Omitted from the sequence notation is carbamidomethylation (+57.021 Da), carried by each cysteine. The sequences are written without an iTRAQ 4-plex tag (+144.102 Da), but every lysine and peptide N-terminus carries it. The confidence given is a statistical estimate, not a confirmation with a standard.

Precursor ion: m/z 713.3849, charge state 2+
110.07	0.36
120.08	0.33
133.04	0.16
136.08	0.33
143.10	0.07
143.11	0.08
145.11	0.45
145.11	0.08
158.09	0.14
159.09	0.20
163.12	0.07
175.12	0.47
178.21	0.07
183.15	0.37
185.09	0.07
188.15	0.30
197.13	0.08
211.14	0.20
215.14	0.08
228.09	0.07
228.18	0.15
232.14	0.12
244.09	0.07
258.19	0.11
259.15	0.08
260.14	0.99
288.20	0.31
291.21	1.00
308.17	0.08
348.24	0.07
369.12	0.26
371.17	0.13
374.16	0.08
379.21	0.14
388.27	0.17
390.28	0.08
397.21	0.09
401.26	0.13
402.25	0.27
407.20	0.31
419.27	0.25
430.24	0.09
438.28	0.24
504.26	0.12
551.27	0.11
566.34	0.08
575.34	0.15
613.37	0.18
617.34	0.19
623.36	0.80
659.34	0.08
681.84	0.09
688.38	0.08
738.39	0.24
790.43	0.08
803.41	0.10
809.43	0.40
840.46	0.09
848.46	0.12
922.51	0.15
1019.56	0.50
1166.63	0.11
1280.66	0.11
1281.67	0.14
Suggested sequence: DFPLADGFQK (0.99)
Mods: only the fixed ones | Chemical formula: C61[13C]6H100N14[15N]2O18 | Matched intensity: 57% | Cleavages seen: 9 of 9 | Organism: Mus musculus | Order not shown by the fragments: none
Marked peaks: 120.08 [immonium F]; 145.11 [cleaved tag]; 183.15 [internal-PL-CO]; 211.14 [internal-PL]; 232.14 [a1]; 244.09 [internal-ADG]; 260.14 [b1]; 291.21 [y1]; 379.21 [a2]; 397.21 [internal-PLAD]; 401.26 [y2-H2O]; 402.25 [y2-NH3]; 407.20 [b2]; 419.27 [y2]; 504.26 [b3]; 566.34 [y3]; 617.34 [b4]; 623.36 [y4]; 688.38 [b5]; 738.39 [y5]; 803.41 [b6]; 809.43 [y6]; 922.51 [y7]; 1019.56 [y8]; 1166.63 [y9]

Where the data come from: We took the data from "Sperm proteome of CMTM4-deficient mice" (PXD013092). Species of origin: Mus musculus. The sample: material: sperm; itraq mix: Cmtm4 knockout and wild type. enzyme=trypsin. The experiment used Q Exactive as its mass spectrometer.